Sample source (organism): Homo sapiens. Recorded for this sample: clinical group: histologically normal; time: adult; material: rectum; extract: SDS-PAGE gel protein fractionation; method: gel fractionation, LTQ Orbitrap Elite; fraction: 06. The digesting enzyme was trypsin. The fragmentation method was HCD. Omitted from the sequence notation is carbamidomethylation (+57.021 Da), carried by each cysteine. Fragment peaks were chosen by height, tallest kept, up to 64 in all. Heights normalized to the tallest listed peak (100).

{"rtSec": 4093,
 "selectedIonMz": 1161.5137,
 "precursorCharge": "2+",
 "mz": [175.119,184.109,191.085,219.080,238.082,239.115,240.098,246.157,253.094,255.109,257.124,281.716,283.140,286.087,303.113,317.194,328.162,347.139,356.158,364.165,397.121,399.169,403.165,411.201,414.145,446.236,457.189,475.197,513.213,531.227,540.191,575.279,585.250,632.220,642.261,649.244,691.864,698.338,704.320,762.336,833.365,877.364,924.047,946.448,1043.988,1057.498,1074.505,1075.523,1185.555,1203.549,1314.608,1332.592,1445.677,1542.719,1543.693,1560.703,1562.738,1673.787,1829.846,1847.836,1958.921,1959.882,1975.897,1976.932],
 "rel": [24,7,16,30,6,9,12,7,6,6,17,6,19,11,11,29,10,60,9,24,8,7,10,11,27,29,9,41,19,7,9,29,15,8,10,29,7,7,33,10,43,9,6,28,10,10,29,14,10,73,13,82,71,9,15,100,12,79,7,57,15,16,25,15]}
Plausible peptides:
* (+43.01)-MAQQM(+15.99)LDLEEQLEEEEAAR | strong, 90%
* (+43.01)-M(+15.99)AQQMLDLEEQLEEEEAAR | very weak, 10%
The doubt is over which residue is modified.
Explained intensity: 56%; Backbone bonds with an ion: 14 of 18; From protein: Myosin-11 (MYH11, P35749); Species: Homo sapiens
Peak annotations for the leading candidate:
- y13, 1560.70
- y11, 1332.59
- y14, 1673.79
- y10, 1203.55
- y12, 1445.68
- y7, 833.37
- AQQM(+15.99) internal, 475.20
- y6, 704.32
- y3, 317.19
- b5, 649.24
- y9, 1074.51
- y5, 575.28
- y4, 446.24
- y8, 946.45
- y1, 175.12
- QQ internal, 257.12
- b5-CH4SO, 585.25
- AQQ internal, 328.16
- b5-NH3, 632.22
- y2, 246.16